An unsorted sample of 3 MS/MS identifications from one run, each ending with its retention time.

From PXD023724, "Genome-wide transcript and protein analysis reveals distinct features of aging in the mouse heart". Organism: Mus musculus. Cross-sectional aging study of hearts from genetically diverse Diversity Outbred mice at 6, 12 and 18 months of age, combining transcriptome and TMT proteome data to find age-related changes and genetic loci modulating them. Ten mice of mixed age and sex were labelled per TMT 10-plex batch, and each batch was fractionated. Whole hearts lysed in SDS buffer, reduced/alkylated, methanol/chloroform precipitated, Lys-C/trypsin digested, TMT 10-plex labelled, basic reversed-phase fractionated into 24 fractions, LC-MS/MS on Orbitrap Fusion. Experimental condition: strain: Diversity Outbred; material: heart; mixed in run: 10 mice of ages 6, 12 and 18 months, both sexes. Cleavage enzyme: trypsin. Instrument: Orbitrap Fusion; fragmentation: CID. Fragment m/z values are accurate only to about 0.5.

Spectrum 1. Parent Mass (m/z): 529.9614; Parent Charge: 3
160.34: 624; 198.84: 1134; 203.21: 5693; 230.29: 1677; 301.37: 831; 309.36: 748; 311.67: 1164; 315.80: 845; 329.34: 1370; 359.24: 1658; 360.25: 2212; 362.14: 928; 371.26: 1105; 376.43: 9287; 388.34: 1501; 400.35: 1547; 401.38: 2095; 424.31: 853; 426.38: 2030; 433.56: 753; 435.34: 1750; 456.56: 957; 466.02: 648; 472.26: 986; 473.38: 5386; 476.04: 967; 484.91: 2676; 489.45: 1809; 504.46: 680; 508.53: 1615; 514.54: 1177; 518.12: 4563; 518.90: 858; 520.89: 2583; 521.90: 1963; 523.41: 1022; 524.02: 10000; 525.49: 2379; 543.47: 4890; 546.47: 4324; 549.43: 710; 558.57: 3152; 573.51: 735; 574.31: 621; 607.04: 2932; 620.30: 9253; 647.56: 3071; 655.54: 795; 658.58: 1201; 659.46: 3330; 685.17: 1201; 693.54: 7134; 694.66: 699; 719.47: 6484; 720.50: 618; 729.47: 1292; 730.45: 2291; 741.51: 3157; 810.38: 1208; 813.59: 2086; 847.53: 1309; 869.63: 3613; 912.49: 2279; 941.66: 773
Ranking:
#1 [TMT6plex]-VLTPTQVM[Oxidation]NRPS, 0.99
Peak assignments: 203.21: y2 | 301.37: a1 | 329.34: b1 | 359.24: y3 | 360.25: y6++ | 424.31: y7++ or b2-H2O | 426.38: b6-H2O++ | 435.34: b6++ | 466.02: y8-H2O++ | 473.38: y4 | 476.04: b7-H2O++ | 484.91: b7++ | 514.54: y9-H2O++ | 523.41: y9++ | 525.49: b3-H2O | 543.47: b3 | 549.43: b8-H2O++ | 558.57: b8++ | 620.30: y5 | 693.54: b10++ | 719.47: y6 | 720.50: y6 M+1 | 741.51: b5 | 847.53: y7 | 869.63: b6
Recorded at 38.5 min

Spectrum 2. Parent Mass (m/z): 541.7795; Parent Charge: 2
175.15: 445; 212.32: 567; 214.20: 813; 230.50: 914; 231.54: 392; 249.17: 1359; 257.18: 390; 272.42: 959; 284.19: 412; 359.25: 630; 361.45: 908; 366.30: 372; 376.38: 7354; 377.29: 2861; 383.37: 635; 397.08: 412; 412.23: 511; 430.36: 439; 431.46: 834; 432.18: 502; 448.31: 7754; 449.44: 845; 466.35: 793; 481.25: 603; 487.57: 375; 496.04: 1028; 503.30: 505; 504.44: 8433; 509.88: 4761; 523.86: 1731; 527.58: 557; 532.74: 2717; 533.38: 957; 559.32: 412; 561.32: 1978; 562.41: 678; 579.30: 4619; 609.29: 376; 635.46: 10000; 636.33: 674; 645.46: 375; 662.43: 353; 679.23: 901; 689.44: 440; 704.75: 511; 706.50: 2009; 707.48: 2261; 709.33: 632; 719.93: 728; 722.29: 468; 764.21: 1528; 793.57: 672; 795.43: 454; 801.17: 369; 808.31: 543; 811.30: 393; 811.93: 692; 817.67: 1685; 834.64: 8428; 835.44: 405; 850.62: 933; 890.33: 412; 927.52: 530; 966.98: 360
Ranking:
#1 TM[Oxidation]QAMQK[TMT6plex], 0.99
Peak assignments: 249.17: b2 | 359.25: b3-H2O | 376.38: y1 | 377.29: b3 | 430.36: b4-H2O | 448.31: b4 | 449.44: b4 M+1 | 504.44: y2 | 532.74: precursor-H2O++ | 561.32: b5-H2O | 579.30: b5 | 635.46: y3 | 636.33: y3 M+1 | 706.50: y4 | 707.48: b6 | 834.64: y5
Recorded at 9.2 min

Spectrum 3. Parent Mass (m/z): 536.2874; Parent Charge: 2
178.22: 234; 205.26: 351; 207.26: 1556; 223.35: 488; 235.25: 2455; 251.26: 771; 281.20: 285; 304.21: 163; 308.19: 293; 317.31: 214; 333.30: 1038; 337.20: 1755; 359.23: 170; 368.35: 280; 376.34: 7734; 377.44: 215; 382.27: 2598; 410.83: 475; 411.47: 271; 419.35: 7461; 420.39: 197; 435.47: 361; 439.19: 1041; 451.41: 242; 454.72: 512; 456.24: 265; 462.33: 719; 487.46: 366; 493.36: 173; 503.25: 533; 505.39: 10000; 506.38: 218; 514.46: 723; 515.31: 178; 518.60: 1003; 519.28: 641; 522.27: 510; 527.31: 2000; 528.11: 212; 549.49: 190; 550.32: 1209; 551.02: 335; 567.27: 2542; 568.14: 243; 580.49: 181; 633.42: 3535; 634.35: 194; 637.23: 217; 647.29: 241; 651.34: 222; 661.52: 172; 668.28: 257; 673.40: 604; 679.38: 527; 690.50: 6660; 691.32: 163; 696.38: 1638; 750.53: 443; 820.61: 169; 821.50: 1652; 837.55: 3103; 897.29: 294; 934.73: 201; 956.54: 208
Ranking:
#1 YAFGQEK[TMT6plex], 0.99
Peak assignments: 207.26: a2 | 235.25: b2 | 376.34: y1 | 377.44: y1 M+1 | 382.27: b3 | 419.35: y5++ | 439.19: b4 | 487.46: y2-H2O | 505.39: y2 | 506.38: y2 M+1 | 527.31: precursor-H2O++ | 550.32: b5-NH3 | 567.27: b5 | 568.14: b5 M+1 | 633.42: y3 | 634.35: y3 M+1 | 673.40: y4-NH3 | 679.38: b6-NH3 | 690.50: y4 | 691.32: y4 M+1 | 696.38: b6 | 837.55: y5
Recorded at 21.6 min